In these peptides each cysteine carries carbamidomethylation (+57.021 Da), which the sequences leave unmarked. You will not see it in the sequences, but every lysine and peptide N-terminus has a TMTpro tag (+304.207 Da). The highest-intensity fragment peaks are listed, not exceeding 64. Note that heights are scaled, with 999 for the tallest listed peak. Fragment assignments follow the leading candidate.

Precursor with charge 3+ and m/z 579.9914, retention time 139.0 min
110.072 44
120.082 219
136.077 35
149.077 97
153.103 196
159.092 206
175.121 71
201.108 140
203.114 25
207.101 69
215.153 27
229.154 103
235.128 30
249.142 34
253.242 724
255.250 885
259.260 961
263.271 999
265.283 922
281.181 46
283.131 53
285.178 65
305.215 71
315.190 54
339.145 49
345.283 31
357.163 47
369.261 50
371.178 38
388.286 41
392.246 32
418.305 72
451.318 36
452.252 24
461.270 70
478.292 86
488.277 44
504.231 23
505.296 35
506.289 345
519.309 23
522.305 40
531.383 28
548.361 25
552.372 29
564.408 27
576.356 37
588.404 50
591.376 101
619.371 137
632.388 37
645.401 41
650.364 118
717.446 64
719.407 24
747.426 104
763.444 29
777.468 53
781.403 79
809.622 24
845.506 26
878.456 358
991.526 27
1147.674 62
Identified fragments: 175.12 y(1) +R | 522.31 y(4) +FLS | 650.36 y(5) +Q | 781.40 y(6) +M | 878.46 y(7) +P | 991.53 y(8) +L | 392.25 b(1) +S | 506.29 b(2) +N | 619.37 b(3) +L | 747.43 b(4) +Q | 488.28 b(2)-H2O | 478.29 a(2) | 591.38 a(3) | 504.23 internal-PMQF | 120.08 immonium F | 305.22 cleaved tag
Candidates, best first:
* SNLQLPMQFLSR, confident, 99%
Modifications: only the fixed ones; Formula: C71[13C]7H129N19[15N]2O21S; Calculated mass: 1736.9568 Da; Intensity explained: 21%; Bonds covered: 9 of 11; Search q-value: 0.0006; Precursor neutral mass: 1736.952 Da

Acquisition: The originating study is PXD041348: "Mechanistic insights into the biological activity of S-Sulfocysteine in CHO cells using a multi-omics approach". Species: Cricetulus griseus. Sample conditions: run type: fraction series; strain: CHO-K1 GS; material: cells; extract: tryptic peptides, high pH reversed-phase fraction; fraction: fraction 4. Enzyme used for proteolysis: trypsin. Which instrument? timsTOF Pro.